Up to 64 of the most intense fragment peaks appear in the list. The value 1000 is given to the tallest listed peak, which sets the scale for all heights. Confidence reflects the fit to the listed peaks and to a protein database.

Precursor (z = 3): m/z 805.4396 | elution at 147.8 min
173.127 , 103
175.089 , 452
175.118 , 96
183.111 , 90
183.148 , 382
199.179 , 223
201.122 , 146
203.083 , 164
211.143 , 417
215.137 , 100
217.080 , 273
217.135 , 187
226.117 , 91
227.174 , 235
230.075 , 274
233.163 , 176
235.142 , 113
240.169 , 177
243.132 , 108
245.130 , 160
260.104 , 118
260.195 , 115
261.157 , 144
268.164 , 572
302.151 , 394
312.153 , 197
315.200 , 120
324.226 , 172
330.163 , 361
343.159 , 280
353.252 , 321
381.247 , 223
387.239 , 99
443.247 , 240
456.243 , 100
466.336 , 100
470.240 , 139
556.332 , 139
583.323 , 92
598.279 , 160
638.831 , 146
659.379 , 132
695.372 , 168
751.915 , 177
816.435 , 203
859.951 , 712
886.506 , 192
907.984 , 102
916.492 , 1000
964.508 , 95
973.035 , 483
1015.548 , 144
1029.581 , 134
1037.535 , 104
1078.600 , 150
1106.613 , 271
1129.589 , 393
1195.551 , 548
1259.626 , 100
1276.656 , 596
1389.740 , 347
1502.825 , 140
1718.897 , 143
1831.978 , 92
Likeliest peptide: AMGPLILSELLFNENIRDQIK
P(correct): 0.99
PTMs: none | Formula: C108H180N28O32S | Calculated monoisotopic mass: 2413.3039 Da | Cleavages seen: 15 of 20 | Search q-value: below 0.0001 | Protein's organism: Sparus aurata | Observed mass: 2413.297 Da
Peaks accounted for:
  173.127 int LS-CO
  175.089 a2
  183.111 int LS-H2O
  183.148 int PL-CO
  199.179 int LI-CO
  201.122 int LS
  203.083 b2
  211.143 int PL
  215.137 int EL-CO
  217.080 int SE
  227.174 int LI
  233.163 int LF-CO
  243.132 int EL
  260.104 b3
  260.195 y2
  261.157 int LF
  268.164 int GPL
  312.153 int LSE-H2O
  324.226 int PLI
  330.163 int LSE
  381.247 int GPLI
  443.247 int ILSE
  470.240 b5
  583.323 b6
  638.831 y10^2
  659.379 y5
  695.372 y11^2
  751.915 y12^2
  816.435 y13^2
  859.951 y14^2
  886.506 y7
  907.984 y15-NH3^2
  916.492 y15^2
  973.035 y16^2
  1015.548 y8
  1029.581 y17^2
  1106.613 y19^2
  1129.589 y9
  1259.626 y10-NH3
  1276.656 y10
  1389.740 y11
  1502.825 y12
  1718.897 y14
  1831.978 y15

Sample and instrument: Species sampled: Sparus aurata. The sample: material: skin mucus; treatment: hypoxia. Digestion enzyme: trypsin. Mass spectrometer used: Q Exactive.